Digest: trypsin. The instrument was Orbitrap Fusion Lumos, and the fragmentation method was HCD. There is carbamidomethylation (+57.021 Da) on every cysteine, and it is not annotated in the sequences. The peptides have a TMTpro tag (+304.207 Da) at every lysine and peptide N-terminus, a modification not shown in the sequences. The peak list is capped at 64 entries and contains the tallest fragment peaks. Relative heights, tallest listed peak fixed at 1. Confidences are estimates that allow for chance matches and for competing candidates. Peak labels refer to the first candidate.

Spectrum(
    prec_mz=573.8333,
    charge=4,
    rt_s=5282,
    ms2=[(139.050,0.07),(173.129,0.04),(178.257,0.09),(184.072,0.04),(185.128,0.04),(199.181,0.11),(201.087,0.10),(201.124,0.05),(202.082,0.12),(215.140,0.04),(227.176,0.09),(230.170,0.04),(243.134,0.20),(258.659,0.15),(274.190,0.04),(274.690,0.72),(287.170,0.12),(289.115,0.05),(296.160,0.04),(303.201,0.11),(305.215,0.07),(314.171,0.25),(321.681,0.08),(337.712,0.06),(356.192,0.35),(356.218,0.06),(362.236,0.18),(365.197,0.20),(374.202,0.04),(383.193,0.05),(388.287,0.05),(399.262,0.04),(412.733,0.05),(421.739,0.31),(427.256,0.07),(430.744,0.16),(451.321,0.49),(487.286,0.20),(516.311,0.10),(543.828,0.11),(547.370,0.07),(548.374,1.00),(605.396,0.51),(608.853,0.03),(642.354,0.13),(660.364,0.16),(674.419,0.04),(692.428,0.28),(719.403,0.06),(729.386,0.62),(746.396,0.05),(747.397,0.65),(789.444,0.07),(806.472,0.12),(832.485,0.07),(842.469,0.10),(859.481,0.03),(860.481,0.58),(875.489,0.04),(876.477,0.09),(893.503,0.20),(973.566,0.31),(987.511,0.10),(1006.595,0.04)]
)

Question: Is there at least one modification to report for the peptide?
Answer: Negative.

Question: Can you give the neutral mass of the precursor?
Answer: Applying (m/z − 1.00728) × 4 yields 2291.304 Da.

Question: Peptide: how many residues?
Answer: 18 residues in total.

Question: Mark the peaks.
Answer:
451.32,y1 +K
548.37,y2 +P
274.69,y2++
605.40,y3 +G
303.20,y3++
692.43,y4 +S
806.47,y5 +N
893.50,y6 +S
1006.60,y7 +L
362.24,b1 +G
516.31,b3 +PG
660.36,b5 +GS
747.40,b6 +S
860.48,b7 +L
973.57,b8 +L
674.42,y4-H2O
337.71,y4-H2O++
789.44,y5-NH3
875.49,y6-H2O
876.48,y6-NH3
642.35,b5-H2O
729.39,b6-H2O
842.47,b7-H2O
719.40,a6
832.49,a7
173.13,internal SL-CO
184.07,internal SN-H2O
185.13,internal AL
199.18,internal LL-CO
201.09,internal EA
201.12,internal SL
202.08,internal SN
215.14,internal IE-CO
227.18,internal LL
243.13,internal IE
289.12,internal SNS
296.16,internal IEA-H2O
314.17,internal IEA
356.22,internal LIE
427.26,internal LIEA
305.22,tag ion

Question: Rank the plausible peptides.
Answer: GPGGSSLLIEALSNSGPK
Match probability: 0.99

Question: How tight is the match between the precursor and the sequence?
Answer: The theoretical m/z is 573.8318, which gives an error of +2.6 ppm.

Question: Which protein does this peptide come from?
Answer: Translational activator of cytochrome c oxidase 1 (Taco1, Q8K0Z7), residues 139 to 156.

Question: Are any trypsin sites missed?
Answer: None present.

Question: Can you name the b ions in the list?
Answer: b1, b3, b5, b6, b7 and b8.